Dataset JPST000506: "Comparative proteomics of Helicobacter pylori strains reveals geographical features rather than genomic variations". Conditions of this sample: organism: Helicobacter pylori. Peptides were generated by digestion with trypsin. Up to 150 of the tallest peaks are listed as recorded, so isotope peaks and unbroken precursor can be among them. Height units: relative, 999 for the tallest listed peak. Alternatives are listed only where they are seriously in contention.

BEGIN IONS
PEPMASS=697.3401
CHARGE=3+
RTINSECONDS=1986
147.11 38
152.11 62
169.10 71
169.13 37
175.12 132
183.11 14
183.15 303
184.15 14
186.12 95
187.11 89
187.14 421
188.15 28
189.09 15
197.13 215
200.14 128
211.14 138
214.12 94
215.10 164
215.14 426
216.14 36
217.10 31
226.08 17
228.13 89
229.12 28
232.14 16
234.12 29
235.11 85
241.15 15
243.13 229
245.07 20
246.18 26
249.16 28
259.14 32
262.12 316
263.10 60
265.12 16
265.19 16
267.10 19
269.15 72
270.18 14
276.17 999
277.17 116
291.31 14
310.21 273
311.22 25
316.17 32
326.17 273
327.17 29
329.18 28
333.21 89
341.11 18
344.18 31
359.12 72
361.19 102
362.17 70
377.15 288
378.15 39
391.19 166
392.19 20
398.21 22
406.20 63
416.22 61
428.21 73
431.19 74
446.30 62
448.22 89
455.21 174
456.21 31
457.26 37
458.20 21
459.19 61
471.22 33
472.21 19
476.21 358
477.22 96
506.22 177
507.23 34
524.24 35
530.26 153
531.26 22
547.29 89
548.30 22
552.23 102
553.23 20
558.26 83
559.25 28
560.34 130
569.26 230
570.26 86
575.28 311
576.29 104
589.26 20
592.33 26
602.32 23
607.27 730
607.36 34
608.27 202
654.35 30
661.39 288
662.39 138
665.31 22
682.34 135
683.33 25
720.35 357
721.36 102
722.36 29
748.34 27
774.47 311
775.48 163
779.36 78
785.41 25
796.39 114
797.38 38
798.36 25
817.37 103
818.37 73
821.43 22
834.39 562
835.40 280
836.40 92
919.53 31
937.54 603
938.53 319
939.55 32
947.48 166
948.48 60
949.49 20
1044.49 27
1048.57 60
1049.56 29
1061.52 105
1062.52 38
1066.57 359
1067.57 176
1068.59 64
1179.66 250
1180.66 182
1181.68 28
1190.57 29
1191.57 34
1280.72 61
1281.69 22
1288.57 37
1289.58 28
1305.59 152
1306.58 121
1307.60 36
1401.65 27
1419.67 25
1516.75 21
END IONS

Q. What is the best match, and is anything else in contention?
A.
* VDFNVPLDENLNITDDTR	99%

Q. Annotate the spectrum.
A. 175.12 -> y1+ | 187.11 -> a2+ | 215.10 -> b2+ | 259.14 -> y2-NH3+ | 276.17 -> y2+ | 277.17 -> y2+ M+1 | 310.21 -> internal VPL | 311.22 -> internal VPL M+1 | 326.17 -> internal PLD | 327.17 -> internal PLD M+1 | 329.18 -> internal NIT | 341.11 -> internal DEN-H2O | 359.12 -> internal DEN | 361.19 -> internal FNV | 362.17 -> b3+ | 377.15 -> internal DFN | 378.15 -> internal DFN M+1 | 391.19 -> y3+ | 448.22 -> a4+ | 455.21 -> internal PLDE | 456.21 -> internal PLDE M+1 | 458.20 -> b4-H2O+ | 459.19 -> b4-NH3+ | 471.22 -> internal ENLN | 472.21 -> internal LDEN | 476.21 -> b4+ | 477.22 -> b4+ M+1 | 506.22 -> y4+ | 547.29 -> a5+ | 558.26 -> b5-NH3+ | 569.26 -> internal PLDEN | 570.26 -> internal PLDEN M+1 | 575.28 -> b5+ | 576.29 -> b5+ M+1 | 589.26 -> y5-H2O+ | 607.27 -> y5+ | 608.27 -> y5+ M+1 | 682.34 -> internal PLDENL | 720.35 -> y6+ | 721.36 -> y6+ M+1 | 722.36 -> y6+ M+2 | 817.37 -> y7-NH3+ | 818.37 -> y7-NH3+ M+1 | 834.39 -> y7+ | 835.40 -> y7+ M+1 | 836.40 -> y7+ M+2 | 947.48 -> y8+ | 948.48 -> y8+ M+1 | 949.49 -> y8+ M+2 | 1044.49 -> y9-NH3+ | 1061.52 -> y9+ | 1062.52 -> y9+ M+1 | 1190.57 -> y10+ | 1191.57 -> y10+ M+1 | 1288.57 -> y11-NH3+ | 1289.58 -> y11-NH3+ M+1 | 1305.59 -> y11+ | 1401.65 -> y12-NH3+
Likely interfering peptide: LTLEYLTNLSVK [z=2] - 147.11 -> y1+ | 215.14 -> b2+ | 246.18 -> y2+ | 333.21 -> y3+ | 446.30 -> y4+ | 457.26 -> b4+ | 560.34 -> y5+ | 661.39 -> y6+ | 774.47 -> y7+ | 937.54 -> y8+ | 1066.57 -> y9+ | 1179.66 -> y10+